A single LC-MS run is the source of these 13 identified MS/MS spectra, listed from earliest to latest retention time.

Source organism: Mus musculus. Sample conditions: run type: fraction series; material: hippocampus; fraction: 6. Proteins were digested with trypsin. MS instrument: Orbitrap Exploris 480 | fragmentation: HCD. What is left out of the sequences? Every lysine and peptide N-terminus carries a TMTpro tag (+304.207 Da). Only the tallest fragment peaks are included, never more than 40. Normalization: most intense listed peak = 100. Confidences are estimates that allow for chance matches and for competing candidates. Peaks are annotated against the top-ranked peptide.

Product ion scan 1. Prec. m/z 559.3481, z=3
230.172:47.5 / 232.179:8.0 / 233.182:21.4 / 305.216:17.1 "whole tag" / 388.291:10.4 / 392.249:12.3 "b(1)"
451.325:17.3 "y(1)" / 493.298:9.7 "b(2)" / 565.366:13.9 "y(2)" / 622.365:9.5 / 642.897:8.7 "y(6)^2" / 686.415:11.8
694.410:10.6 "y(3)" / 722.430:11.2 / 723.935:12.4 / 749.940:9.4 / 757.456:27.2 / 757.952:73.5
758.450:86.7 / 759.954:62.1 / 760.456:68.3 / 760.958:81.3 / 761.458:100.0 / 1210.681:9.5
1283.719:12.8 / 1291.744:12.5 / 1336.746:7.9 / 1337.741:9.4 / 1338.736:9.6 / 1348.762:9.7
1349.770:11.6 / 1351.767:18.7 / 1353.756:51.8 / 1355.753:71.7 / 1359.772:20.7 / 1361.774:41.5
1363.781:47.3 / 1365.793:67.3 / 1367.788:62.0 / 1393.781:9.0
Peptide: STGKENK (highly likely)

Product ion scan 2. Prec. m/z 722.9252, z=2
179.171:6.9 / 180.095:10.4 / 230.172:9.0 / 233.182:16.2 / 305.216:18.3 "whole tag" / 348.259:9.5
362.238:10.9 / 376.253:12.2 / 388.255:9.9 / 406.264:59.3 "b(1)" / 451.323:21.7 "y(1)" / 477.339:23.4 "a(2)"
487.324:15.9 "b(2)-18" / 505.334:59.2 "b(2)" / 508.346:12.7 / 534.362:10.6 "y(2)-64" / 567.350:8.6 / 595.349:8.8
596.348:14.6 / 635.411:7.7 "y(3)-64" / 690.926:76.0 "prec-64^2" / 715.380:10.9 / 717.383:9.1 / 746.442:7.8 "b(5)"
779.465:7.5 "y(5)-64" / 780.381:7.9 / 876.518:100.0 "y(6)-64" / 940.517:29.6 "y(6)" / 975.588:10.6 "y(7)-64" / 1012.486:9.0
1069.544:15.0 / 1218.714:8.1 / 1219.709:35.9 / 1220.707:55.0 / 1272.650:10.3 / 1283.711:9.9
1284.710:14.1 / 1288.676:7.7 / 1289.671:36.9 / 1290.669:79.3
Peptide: TVPGSTM(ox)K (almost certain)

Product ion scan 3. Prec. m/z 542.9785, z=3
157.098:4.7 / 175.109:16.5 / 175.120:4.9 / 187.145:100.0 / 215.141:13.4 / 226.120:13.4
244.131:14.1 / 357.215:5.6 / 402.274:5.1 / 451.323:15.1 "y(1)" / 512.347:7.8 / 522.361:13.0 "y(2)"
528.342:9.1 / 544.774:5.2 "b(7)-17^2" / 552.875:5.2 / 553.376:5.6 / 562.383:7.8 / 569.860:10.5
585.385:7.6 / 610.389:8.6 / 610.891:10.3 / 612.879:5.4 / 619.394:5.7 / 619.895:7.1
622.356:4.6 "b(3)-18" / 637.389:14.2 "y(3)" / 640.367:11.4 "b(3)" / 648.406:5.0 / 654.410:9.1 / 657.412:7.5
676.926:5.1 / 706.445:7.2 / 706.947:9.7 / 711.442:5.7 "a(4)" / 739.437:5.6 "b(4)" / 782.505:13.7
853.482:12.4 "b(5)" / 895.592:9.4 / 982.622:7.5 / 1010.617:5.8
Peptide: FTSVNHDAK (almost certain)

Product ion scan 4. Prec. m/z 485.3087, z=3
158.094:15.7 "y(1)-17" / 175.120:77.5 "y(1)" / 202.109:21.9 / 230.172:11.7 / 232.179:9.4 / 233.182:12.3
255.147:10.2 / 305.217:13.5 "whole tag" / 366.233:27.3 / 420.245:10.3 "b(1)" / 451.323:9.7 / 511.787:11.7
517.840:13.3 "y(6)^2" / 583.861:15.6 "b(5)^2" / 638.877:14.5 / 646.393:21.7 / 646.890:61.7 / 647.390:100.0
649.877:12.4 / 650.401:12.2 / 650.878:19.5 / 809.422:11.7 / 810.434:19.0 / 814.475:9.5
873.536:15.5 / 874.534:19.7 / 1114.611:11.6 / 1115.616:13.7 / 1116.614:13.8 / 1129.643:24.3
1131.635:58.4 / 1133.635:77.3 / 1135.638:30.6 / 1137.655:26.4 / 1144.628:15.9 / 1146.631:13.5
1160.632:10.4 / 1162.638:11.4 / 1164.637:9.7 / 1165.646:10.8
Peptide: DKNLSLR (highly likely)

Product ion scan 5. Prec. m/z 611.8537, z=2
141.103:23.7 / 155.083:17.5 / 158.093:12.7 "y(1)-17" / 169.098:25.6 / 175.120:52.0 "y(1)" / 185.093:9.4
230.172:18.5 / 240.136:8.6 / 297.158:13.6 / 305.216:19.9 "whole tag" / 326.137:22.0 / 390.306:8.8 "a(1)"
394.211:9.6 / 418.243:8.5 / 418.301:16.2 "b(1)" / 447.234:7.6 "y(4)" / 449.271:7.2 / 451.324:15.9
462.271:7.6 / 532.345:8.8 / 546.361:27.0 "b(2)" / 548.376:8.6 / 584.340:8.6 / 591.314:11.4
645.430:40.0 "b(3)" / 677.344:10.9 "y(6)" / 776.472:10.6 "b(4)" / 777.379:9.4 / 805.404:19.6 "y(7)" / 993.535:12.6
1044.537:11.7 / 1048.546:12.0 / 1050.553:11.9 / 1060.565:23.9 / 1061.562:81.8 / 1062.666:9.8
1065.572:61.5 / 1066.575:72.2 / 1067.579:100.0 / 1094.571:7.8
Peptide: LQVMANSR (almost certain)

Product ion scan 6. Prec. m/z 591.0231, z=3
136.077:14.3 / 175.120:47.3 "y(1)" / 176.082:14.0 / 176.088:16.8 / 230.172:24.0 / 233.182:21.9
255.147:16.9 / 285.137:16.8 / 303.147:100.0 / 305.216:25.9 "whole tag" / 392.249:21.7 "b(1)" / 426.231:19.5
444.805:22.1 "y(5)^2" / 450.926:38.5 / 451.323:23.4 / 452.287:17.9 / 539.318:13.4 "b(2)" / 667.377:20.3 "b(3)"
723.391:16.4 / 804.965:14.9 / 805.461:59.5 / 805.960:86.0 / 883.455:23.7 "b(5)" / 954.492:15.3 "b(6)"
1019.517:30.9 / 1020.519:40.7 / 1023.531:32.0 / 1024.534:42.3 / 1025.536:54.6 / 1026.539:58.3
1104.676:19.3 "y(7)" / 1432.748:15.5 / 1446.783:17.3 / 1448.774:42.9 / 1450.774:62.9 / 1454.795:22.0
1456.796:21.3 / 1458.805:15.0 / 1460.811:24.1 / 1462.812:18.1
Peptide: SFQSEAPLKR (almost certain)

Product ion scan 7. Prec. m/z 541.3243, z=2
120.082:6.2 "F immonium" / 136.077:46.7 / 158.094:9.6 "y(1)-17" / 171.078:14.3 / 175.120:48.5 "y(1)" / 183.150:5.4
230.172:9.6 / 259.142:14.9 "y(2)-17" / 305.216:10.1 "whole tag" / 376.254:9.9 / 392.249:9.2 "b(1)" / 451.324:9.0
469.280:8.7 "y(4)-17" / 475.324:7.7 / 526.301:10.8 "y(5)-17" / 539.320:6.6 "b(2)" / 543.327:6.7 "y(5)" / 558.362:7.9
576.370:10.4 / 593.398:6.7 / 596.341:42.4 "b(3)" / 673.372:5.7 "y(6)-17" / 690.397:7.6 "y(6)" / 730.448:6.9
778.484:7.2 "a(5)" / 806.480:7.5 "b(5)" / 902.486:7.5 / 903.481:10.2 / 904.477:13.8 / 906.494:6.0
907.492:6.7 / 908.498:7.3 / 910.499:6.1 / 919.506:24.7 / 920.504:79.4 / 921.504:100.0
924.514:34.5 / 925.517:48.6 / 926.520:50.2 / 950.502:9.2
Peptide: SFGPLTR (almost certain)

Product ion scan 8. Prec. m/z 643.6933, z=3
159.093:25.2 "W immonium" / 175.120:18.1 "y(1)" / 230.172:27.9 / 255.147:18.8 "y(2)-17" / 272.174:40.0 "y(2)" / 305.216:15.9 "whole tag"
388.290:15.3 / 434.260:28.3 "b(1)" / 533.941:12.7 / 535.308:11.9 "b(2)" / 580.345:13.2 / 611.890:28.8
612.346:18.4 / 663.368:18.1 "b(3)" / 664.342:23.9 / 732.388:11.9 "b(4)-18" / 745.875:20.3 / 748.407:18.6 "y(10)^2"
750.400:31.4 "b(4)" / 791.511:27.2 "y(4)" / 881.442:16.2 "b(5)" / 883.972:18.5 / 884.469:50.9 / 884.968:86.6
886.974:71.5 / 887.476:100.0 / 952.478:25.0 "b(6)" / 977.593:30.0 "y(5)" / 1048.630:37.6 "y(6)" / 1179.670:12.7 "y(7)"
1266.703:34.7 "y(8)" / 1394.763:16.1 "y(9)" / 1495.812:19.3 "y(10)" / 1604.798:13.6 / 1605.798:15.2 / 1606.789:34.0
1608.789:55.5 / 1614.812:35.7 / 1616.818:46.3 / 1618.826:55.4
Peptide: ETQSMAWSKPR (almost certain)

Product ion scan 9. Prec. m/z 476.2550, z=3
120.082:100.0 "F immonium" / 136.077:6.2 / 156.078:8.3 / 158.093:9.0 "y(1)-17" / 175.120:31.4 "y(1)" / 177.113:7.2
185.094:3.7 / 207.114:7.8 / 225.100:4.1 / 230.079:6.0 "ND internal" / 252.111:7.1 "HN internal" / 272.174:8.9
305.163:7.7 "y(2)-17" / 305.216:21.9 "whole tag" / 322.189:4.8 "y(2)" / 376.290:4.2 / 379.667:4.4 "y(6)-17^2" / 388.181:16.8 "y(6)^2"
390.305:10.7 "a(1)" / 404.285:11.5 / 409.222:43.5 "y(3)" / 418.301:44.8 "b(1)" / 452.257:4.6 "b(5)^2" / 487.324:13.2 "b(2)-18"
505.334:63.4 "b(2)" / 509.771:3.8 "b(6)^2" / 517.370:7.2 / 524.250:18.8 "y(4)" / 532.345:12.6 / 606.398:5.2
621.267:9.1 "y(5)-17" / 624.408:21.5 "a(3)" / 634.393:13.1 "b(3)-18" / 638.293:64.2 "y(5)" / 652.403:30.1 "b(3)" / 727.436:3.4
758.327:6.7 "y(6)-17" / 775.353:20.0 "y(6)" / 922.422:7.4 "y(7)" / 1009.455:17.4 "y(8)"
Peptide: LSFHNDSFR (almost certain)

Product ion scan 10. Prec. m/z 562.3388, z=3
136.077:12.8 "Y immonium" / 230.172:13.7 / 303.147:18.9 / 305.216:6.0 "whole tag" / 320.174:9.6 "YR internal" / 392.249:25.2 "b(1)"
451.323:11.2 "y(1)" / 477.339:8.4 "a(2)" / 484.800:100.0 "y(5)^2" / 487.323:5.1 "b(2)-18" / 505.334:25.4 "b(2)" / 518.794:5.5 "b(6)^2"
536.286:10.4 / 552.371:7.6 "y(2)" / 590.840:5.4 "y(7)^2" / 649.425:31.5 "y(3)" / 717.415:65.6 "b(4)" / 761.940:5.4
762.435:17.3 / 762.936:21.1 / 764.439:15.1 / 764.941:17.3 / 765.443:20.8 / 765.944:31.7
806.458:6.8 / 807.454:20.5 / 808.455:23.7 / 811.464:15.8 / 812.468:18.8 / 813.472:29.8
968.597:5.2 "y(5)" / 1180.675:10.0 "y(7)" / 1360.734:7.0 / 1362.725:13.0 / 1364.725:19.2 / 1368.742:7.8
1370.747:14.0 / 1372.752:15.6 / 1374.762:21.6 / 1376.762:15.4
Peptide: SIPDYRPTK (almost certain)

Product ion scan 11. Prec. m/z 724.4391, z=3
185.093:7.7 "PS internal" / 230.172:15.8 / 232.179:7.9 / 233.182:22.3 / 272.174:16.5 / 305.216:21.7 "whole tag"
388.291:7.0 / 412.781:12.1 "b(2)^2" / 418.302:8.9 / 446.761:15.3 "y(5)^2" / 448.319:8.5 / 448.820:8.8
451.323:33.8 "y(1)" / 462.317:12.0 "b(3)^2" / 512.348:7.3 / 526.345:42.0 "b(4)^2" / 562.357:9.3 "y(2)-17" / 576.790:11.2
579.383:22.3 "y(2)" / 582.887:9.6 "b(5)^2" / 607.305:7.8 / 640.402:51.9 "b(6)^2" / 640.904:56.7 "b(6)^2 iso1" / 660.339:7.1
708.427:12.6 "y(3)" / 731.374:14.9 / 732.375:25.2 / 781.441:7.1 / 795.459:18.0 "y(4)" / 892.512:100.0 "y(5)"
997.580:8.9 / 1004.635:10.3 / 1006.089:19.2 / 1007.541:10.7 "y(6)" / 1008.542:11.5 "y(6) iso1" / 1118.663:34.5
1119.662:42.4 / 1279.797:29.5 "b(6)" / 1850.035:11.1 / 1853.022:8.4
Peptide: KSVQIDPSEQK (almost certain)

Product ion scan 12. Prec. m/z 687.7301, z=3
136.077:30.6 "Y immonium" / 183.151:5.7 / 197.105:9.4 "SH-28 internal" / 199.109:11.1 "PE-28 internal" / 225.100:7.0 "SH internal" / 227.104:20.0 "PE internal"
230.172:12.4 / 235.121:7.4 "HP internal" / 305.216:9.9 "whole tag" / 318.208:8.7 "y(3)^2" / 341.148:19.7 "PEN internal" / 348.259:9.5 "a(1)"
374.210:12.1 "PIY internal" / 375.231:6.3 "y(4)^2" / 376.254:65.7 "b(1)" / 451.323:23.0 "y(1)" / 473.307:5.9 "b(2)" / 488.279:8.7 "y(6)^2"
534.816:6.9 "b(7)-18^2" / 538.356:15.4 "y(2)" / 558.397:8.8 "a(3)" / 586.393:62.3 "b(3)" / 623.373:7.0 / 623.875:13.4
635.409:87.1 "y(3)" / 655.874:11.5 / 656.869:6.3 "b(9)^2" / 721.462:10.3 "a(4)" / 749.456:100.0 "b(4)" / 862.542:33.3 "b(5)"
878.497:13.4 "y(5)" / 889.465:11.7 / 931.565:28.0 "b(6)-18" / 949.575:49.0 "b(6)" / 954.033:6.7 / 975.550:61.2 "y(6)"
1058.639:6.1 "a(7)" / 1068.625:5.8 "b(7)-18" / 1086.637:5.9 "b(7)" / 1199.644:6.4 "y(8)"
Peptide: APIYISHPENPSK (almost certain)

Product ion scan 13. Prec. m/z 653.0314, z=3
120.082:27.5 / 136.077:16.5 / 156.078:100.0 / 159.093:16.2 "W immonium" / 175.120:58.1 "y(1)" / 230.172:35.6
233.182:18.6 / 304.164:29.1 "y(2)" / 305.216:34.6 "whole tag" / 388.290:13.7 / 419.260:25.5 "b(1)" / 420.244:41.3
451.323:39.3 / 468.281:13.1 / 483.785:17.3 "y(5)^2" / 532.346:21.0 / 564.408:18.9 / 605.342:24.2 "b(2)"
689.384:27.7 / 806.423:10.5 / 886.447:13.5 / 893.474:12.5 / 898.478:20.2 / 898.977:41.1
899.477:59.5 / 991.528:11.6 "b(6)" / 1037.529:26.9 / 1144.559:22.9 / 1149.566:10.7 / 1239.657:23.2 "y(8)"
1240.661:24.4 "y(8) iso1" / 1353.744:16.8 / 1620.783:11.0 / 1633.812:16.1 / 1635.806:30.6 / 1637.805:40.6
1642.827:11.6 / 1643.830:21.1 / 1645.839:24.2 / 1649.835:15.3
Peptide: NWLSADTKEER (almost certain)